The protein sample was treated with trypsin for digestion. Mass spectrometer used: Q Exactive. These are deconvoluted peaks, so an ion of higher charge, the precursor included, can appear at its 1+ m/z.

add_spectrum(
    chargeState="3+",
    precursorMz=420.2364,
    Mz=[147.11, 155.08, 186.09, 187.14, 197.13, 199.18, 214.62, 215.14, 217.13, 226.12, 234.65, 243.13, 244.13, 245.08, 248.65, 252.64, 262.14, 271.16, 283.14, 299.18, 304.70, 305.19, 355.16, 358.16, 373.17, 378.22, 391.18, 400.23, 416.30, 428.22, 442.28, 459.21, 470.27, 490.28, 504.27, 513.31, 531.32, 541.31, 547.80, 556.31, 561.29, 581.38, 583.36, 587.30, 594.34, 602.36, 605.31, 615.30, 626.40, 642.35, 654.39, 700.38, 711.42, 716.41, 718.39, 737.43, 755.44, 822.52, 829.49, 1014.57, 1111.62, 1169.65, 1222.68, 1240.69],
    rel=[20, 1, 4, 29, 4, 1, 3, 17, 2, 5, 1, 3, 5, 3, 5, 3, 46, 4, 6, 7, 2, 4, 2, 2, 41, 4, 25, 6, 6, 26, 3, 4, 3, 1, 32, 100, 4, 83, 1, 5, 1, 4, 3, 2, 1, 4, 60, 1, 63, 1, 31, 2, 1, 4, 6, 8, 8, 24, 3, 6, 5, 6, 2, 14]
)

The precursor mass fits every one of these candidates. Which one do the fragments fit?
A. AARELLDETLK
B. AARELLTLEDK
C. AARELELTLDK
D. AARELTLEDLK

The answer is B. Match counts for b and y ions: 11 for A, 16 for B, 9 for C and 13 for D.

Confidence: 0.99
Fragment assignments: y1 = 147.11; y2 = 262.14; y3 = 391.18; y4 = 504.27; y4^2 = 252.64; y5 = 605.31; y6 = 718.39; y10^2 = 594.34; b3 = 299.18; b4 = 428.22; b4^2 = 214.62; b5 = 541.31; b5^2 = 271.16; b6 = 654.39; b7 = 755.44; b7^2 = 378.22; y2-H2O = 244.13; y3-H2O = 373.17; y5-H2O = 587.30; y6-H2O = 700.38; y10-H2O = 1169.65; b7-H2O = 737.43; b9-H2O^2 = 490.28; b10-H2O^2 = 547.80; a4 = 400.23; a5 = 513.31; a6 = 626.40; LT-CO internal = 187.14; LT-H2O internal = 197.13; LT internal = 215.14; EL internal = 243.13; ED internal = 245.08; LED internal = 358.16; TLED internal = 459.21; AREL internal = 470.27